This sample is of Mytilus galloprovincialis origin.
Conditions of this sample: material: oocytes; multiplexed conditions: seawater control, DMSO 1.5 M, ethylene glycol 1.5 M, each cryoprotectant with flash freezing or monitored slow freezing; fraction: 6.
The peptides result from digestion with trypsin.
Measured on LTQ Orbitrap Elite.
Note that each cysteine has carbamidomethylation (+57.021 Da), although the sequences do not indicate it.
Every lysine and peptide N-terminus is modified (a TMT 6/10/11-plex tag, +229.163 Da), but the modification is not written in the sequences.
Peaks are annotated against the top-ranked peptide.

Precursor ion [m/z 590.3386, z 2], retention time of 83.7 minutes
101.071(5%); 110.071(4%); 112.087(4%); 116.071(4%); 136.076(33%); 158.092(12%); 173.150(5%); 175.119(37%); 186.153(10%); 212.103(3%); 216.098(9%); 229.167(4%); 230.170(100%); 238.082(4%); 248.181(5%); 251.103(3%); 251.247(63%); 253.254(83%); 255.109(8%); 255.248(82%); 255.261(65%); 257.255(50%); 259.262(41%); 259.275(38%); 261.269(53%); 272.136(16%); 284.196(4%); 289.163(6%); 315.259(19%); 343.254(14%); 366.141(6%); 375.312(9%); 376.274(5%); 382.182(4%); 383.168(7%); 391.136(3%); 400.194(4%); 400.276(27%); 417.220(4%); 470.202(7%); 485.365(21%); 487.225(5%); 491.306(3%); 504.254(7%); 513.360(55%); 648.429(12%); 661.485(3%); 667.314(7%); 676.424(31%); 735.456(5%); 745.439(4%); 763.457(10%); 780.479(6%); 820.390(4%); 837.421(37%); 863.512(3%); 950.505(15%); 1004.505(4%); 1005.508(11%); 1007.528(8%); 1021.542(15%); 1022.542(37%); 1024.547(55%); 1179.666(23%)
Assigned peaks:
- 175.119: y1 +R
- 289.163: y2 +N
- 417.220: y3 +Q
- 504.254: y4 +S
- 667.314: y5 +Y
- 837.421: y7 +GL
- 343.254: b1 +I
- 400.276: b2 +G
- 513.360: b3 +L
- 676.424: b4 +Y
- 763.457: b5 +S
- 158.092: y1-NH3
- 272.136: y2-NH3
- 400.194: y3-NH3
- 487.225: y4-NH3
- 820.390: y7-NH3
- 745.439: b5-H2O
- 315.259: a1
- 485.365: a3
- 648.429: a4
- 735.456: a5
- 1179.666: precursor
- 101.071: immonium Q
- 112.087: immonium R-NH3
- 136.076: immonium Y
- 230.170: intact tag
Rank 1: IGLYSQNR
Est. probability: 99%
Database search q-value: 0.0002; Protein's organism: Mytilus galloprovincialis; Residues the ladder does not order: none